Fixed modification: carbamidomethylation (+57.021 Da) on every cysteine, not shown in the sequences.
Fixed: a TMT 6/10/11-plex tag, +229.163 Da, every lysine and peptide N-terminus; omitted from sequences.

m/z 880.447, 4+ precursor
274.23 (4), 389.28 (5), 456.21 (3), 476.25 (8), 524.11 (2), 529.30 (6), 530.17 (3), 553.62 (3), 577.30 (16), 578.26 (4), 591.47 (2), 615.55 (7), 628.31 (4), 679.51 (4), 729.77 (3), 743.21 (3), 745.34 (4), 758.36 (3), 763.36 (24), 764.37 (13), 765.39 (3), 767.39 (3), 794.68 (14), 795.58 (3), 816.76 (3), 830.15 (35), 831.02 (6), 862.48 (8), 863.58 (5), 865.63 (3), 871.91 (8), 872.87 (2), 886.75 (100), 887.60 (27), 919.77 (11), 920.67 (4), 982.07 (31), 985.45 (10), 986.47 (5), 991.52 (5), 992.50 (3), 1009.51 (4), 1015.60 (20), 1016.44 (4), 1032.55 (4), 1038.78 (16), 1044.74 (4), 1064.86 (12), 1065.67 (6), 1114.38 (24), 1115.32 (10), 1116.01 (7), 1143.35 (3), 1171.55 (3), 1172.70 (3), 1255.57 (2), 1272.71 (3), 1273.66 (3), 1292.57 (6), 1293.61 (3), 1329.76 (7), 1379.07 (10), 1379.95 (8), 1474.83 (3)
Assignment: ALN(+0.98)DLKDQTEAIPCVVGDEEVWTSDVR
Match confidence: 0.90
Alternatives: -
Mods: deamidation on N3
Backbone bonds with an ion: 15 of 26
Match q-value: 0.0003
Observed mass: 3517.759 Da
Order not shown by the fragments: A1-N3, D4-D7, T9-E10, P13-V15, G17-E19, V26-R27
What each peak is: 274.23 = y2; 389.28 = y3; 476.25 = y4; 529.30 = b3; 577.30 = y5; 578.26 = y5 M+1; 615.55 = b7++; 679.51 = b8++; 745.34 = y6-H2O; 763.36 = y6; 764.37 = y6 M+1; 794.68 = b10++; 830.15 = b11++; 862.48 = y7; 863.58 = y7 M+1; 886.75 = b12++; 991.52 = y8; 992.50 = y8 M+1; 1064.86 = b15++; 1114.38 = b16++; 1292.57 = y11; 1293.61 = y11 M+1; 1379.07 = b21++

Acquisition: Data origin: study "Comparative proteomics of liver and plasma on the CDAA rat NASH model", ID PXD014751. The specimen is from Rattus norvegicus. The sample: strain: Han Wistar (RjHan:WI); time: 12 weeks on diet; diet: CDAA and CSAA animals mixed in one TMT plex. Enzyme used for proteolysis: trypsin. Acquisition: CID on Orbitrap Fusion Lumos. MS2 resolution: low (0.5 m/z tolerance).